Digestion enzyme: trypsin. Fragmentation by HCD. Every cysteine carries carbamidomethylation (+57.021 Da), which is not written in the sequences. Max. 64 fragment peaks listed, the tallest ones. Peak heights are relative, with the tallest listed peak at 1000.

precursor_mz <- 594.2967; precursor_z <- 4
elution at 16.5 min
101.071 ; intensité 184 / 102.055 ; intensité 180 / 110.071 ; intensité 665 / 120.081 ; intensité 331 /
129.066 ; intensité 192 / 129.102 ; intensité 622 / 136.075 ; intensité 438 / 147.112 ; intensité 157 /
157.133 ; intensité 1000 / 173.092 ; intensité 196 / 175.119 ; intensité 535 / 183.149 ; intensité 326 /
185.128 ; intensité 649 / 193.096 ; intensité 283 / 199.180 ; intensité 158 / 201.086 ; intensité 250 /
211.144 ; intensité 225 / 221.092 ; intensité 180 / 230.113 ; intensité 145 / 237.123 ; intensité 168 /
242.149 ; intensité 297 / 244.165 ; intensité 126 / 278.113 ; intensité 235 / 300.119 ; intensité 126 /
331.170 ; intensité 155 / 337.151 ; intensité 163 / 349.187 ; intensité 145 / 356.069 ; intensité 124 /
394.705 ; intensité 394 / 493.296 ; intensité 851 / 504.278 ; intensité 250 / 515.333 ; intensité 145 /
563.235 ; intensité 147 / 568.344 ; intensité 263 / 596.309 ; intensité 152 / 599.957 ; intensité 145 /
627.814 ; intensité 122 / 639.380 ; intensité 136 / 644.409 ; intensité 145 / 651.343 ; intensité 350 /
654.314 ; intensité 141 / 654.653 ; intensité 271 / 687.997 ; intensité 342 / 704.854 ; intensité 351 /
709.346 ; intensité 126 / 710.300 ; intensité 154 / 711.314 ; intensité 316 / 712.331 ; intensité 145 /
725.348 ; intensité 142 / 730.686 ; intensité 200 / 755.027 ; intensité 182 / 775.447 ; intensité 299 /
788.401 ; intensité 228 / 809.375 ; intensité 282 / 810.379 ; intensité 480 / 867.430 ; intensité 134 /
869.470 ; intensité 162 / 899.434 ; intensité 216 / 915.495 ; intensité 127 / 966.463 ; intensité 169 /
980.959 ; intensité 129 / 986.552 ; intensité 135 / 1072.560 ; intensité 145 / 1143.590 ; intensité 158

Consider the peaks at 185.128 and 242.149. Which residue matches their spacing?
The residue mass of glycine (G) is 57.021, which matches the gap of 57.021.

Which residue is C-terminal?
Arginine [R].

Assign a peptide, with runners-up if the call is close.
{"LAGATYM[+15.9949]EIHQAGGGIHFTVER": "high, 99%"}

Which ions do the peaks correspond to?
157.133 [a2] | 110.071 [imm(H)] | 185.128 [b2] | 175.119 [y1] | 136.075 [imm(Y)] | 394.705 [y6(2+)] | 704.854 [y13(2+)] | 651.343 [y5] | 687.997 [y18(3+)] | 120.081 [imm(F)] | 242.149 [b3] | 654.653 [y17(3+) isotope] | 504.278 [y4] | 788.401 [y6] | 899.434 [y16(2+)] | 730.686 [y20(3+)] | 173.092 [int AT] | 129.066 [int AG] | 101.071 [imm(Q)] | 102.055 [imm(E)] | 966.463 [b9] | 1143.590 [y11] | 230.113 [int GAT] | 1072.560 [y10] | 599.957 [y16(3+)] | 654.314 [y17(3+)] | 980.959 [y17(2+)] | 627.814 [y12-NH3(2+)]

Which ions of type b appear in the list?
b2, b3 and b9.

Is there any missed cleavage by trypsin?
The peptide contains none.